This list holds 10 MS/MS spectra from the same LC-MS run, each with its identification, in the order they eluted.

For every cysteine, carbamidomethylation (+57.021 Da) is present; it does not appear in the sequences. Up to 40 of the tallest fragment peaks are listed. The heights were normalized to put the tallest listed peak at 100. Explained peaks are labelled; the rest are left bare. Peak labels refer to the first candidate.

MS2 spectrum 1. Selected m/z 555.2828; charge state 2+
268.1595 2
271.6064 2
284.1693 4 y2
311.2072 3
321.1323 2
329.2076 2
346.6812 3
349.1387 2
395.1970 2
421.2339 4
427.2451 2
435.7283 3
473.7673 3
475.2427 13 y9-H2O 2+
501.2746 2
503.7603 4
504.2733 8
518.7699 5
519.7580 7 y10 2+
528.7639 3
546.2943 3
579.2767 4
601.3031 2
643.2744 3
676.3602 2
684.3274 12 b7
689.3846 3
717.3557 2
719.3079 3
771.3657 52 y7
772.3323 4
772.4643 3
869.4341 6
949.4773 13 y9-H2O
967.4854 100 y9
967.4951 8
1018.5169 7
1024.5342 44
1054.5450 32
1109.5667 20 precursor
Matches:
  AAPVSEEAAHK [almost certain, 99%]
Elemental formula: C47H76N14O17 | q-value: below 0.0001 | From protein: Pole-organizing protein PopZ (BruAb1_0955, Q57DG7) | Residues: 127-137

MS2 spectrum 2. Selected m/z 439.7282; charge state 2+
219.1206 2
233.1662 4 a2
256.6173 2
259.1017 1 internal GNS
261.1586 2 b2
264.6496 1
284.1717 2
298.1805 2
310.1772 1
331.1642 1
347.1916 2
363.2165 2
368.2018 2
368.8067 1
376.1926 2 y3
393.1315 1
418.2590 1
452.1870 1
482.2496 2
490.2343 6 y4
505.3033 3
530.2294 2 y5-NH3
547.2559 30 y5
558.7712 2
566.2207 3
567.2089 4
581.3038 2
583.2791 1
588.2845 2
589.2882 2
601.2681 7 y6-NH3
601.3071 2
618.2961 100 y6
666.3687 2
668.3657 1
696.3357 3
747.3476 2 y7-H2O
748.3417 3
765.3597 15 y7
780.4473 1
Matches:
  LFAGNSNR [almost certain, 99%]
Elemental formula: C37H59N13O12 | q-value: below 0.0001 | From protein: Ribose-phosphate pyrophosphokinase (prsA, Q57BY4) | Residues: 3-10

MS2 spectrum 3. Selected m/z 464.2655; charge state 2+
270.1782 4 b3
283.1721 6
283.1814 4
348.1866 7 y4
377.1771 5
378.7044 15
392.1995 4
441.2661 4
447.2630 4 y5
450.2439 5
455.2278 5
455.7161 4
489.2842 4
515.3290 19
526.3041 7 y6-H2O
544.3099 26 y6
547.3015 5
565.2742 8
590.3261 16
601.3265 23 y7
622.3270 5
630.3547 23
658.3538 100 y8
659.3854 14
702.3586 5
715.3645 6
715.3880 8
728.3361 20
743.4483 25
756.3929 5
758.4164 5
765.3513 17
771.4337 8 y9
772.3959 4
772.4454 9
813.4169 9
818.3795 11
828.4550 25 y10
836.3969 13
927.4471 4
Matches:
  VGIGGPVGSGK [almost certain, 99%]
Elemental formula: C40H70N12O13 | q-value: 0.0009 | From protein: Urease accessory protein UreG 1 (ureG1, P0C856) | Residues: 10-20

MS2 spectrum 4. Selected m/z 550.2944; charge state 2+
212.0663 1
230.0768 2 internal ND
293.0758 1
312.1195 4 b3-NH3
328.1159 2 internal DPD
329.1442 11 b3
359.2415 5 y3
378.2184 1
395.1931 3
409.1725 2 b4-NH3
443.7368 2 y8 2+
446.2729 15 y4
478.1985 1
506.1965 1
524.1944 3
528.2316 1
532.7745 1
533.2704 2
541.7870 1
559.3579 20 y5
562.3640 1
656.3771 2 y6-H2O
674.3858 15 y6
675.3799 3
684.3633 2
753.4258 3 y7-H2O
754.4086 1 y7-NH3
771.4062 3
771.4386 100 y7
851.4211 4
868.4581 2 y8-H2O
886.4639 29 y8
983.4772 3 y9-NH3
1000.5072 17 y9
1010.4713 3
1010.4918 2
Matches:
  VNDPDLSLAR [almost certain, 99%]
Elemental formula: C46H78N14O17 | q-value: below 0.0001 | From protein: Arginine--tRNA ligase (argS, Q57DN0) | Residues: 549-558

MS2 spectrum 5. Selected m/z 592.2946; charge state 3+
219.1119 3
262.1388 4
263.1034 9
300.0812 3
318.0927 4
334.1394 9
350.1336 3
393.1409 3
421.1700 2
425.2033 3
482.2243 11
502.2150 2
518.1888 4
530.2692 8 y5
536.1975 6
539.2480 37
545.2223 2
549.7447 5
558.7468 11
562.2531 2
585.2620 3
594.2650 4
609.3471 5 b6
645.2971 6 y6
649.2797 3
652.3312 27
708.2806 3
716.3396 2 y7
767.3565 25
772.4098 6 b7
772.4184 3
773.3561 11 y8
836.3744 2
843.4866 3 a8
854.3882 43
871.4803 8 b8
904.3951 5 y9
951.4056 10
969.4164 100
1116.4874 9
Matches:
  GGRPQLYVMGADGSNPR [highly likely, 90%]
Elemental formula: C74H119N25O24S | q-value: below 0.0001 | From protein: Tol-Pal system protein TolB (tolB, Q57BI3) | Residues: 320-336

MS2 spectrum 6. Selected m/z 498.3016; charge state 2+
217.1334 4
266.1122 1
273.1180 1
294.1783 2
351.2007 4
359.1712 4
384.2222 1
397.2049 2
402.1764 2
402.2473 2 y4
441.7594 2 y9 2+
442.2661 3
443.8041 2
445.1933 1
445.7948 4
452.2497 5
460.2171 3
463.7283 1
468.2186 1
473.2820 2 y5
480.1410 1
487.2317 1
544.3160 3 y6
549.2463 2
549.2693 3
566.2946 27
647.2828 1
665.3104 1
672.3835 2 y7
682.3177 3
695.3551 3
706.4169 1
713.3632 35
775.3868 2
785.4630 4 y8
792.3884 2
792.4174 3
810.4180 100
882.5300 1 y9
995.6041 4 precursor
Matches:
  IPIQAAIGGR [highly likely, 90%]
Elemental formula: C44H78N14O12 | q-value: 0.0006 | From protein: Elongation factor 4 (lepA, Q576S5) | Residues: 531-540
Likely interfering peptide: ADPFNTGFK, 2+, precursor 498.74. Ions: 351.2007: y3; 452.2497: y4; 566.2946: y5; 713.3632: y6; 810.4180: y7

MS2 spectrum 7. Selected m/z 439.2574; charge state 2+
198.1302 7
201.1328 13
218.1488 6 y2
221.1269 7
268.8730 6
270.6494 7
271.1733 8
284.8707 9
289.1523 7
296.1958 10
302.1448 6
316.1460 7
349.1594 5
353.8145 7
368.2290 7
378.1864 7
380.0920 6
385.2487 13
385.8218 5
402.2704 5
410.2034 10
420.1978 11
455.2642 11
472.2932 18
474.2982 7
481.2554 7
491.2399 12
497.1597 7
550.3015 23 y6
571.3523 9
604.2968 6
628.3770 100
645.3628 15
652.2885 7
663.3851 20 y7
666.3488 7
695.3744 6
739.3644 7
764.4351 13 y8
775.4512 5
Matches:
  LTIAGGFAK [highly likely, 90%]
Elemental formula: C41H68N10O11 | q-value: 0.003 | From protein: Cobalt-precorrin-5B C(1)-methyltransferase (cbiD, Q57CK0) | Residues: 262-270

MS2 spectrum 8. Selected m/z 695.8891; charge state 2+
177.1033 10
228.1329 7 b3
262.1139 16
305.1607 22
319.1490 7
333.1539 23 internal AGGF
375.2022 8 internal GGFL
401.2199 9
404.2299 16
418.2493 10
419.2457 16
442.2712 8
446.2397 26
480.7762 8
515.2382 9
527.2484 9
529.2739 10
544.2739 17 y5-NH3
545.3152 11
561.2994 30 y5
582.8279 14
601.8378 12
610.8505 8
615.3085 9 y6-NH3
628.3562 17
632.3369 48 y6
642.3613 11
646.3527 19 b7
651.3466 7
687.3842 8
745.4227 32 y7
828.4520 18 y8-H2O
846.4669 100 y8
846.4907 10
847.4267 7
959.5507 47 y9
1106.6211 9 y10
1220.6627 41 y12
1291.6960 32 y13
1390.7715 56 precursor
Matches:
  VAGGFLTIANDGKK [almost certain, 99%]
Elemental formula: C62H103N17O19 | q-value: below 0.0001 | From protein: YncI copper-binding domain-containing protein (BruAb1_0054, Q57FW2) | Residues: 219-232

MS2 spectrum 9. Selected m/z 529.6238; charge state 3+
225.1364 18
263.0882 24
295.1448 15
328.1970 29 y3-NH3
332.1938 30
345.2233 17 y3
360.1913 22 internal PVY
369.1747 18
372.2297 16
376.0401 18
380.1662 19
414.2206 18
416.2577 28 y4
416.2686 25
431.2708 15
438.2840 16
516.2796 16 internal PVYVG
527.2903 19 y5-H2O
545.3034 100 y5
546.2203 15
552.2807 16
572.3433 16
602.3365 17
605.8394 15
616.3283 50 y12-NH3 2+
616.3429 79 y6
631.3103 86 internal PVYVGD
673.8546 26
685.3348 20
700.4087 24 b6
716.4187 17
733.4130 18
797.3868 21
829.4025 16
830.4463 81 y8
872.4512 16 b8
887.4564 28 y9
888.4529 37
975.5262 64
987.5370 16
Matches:
  LQPVYVGDVAEAVAR [almost certain, 99%]
Elemental formula: C71H115N19O22 | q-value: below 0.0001 | From protein: NADH-ubiquinone oxidoreductase 39 kd subunit (BAB2_1002, Q2YJP7) | Residues: 194-208

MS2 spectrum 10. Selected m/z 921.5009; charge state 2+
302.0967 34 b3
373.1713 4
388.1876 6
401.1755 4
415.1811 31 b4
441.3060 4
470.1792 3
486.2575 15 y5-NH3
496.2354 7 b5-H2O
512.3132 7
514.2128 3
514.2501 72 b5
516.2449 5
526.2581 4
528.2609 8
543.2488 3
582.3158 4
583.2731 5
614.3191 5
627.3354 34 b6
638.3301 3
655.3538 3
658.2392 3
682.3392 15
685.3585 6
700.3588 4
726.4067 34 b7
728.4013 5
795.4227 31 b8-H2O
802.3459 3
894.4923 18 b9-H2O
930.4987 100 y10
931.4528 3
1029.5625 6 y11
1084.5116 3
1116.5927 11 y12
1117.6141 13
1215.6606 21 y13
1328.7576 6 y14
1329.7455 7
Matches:
  DADLVIVSVPVGSSGTVAR [highly likely, 90%]
Elemental formula: C79H136N22O28 | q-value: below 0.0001 | From protein: prephenate dehydrogenase (tyrC, Q57AR6) | Residues: 66-84

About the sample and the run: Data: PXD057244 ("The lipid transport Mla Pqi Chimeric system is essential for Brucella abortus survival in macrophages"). The specimen is from Brucella abortus. Experimental condition: material: cell lysate; extract: Strep-tag affinity pull-down of MpcA (MagStrep XT beads). Proteins were cut into peptides with trypsin. Spectra from timsTOF Pro.